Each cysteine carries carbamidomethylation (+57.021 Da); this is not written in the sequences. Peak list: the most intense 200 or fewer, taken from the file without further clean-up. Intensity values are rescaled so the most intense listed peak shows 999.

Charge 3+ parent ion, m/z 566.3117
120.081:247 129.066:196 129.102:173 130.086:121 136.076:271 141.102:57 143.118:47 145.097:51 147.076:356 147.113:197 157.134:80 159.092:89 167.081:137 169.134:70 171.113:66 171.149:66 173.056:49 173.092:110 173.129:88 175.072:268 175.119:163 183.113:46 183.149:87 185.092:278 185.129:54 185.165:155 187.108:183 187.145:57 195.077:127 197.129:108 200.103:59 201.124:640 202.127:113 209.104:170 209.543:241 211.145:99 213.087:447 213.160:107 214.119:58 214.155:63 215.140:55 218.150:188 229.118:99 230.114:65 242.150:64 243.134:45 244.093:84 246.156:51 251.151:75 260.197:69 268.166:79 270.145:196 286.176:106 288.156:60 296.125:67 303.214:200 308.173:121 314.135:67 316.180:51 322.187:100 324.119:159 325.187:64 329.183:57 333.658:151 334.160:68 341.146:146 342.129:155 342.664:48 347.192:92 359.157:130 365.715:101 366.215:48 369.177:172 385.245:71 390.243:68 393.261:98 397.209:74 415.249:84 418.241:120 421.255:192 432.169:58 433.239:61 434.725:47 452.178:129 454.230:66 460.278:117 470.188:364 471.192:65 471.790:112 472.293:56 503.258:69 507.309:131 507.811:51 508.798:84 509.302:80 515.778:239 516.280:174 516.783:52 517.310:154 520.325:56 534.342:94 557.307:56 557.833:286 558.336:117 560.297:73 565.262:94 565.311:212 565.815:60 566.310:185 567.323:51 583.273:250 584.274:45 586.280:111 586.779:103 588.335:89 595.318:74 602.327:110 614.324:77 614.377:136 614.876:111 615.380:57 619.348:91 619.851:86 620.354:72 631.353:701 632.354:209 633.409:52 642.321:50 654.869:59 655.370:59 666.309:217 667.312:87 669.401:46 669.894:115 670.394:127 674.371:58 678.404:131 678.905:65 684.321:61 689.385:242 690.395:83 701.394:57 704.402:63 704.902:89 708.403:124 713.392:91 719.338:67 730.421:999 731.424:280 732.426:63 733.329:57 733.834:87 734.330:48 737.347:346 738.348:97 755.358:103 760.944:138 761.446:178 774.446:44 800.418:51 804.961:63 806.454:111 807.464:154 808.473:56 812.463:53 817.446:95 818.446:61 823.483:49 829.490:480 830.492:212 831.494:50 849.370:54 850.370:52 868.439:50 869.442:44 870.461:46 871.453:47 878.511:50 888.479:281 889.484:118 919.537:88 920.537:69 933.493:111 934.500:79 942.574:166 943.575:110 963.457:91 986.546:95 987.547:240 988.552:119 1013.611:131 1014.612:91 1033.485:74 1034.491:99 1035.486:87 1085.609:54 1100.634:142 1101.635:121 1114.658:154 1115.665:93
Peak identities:
| m/z | ion |
|---|---|
| 147.113 | y1 |
| 303.214 | y2 |
| 418.241 | y3 |
| 517.310 | y4 |
| 631.353 | y5 |
| 316.180 | y5++ |
| 730.421 | y6 |
| 365.715 | y6++ |
| 829.490 | y7 |
| 415.249 | y7++ |
| 942.574 | y8 |
| 471.790 | y8++ |
| 1013.611 | y9 |
| 507.309 | y9++ |
| 1114.658 | y10 |
| 557.833 | y10++ |
| 614.377 | y11++ |
| 678.404 | y12++ |
| 213.087 | b2 |
| 342.129 | b3 |
| 470.188 | b4 |
| 583.273 | b5 |
| 684.321 | b6 |
| 755.358 | b7 |
| 868.439 | b8 |
| 129.102 | y1-H2O |
| 130.086 | y1-NH3 |
| 614.324 | y5-NH3 |
| 713.392 | y6-NH3 |
| 812.463 | y7-NH3 |
| 669.401 | y12-H2O++ |
| 669.894 | y12-NH3++ |
| 195.077 | b2-H2O |
| 324.119 | b3-H2O |
| 452.178 | b4-H2O |
| 666.309 | b6-H2O |
| 737.347 | b7-H2O |
| 185.092 | a2 |
| 314.135 | a3 |
| 566.310 | parent+++ |
| 145.097 | internal-TA-CO |
| 157.134 | internal-AL-CO |
| 173.092 | internal-TA |
| 185.129 | internal-AL |
| 185.165 | internal-LV-CO |
| 187.145 | internal-IT-CO |
| 197.129 | internal-IT-H2O |
| 213.160 | internal-LV |
| 214.119 | internal-VN |
| 214.155 | internal-QI-CO |
| 215.140 | internal-IT |
| 242.150 | internal-QI |
| 268.166 | internal-ITA-H2O |
| 286.176 | internal-ITA |
| 385.245 | internal-TALV |
| 366.215 | y6++ M+1 |
| 471.192 | b4 M+1 |
| 472.293 | y8++ M+1 |
| 507.811 | y9++ M+1 |
| 558.336 | y10++ M+1 |
| 584.274 | b5 M+1 |
| 614.876 | y11++ M+1 |
| 615.380 | y11++ M+2 |
| 632.354 | y5 M+1 |
| 667.312 | b6-H2O M+1 |
| 670.394 | y12-NH3++ M+1 |
| 678.905 | y12++ M+1 |
| 731.424 | y6 M+1 |
| 732.426 | y6 M+2 |
| 738.348 | b7-H2O M+1 |
| 830.492 | y7 M+1 |
| 831.494 | y7 M+2 |
| 869.442 | b8 M+1 |
| 943.575 | y8 M+1 |
| 1014.612 | y9 M+1 |
| 1115.665 | y10 M+1 |
Putative peptide: [+26.0157]-EGEQITALVVNVDRK
Match confidence: highly likely, 85%
Close rivals: something unlisted - less likely, 15%
Modifications: an acetaldehyde adduct on the N-terminus
Precursor error: -1.3 ppm
Matched intensity: 46%
Bonds covered: 13 of 14
Organism: Cupriavidus necator
Neutral mass: 1695.913 Da
Order not shown by the fragments: E1-G2

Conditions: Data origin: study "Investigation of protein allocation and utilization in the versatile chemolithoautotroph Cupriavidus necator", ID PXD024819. The sample is from Cupriavidus necator H16. Sample details: strain: H16 (DSM 428); genome: GCA_000009285.2; material: whole cells; setting: chemostat steady state; medium: minimal medium, ammonium limitation (fructose carbon source); dilution rate: 0.25 per hour. The proteins were cleaved with trypsin. Measured on Q Exactive HF (HCD).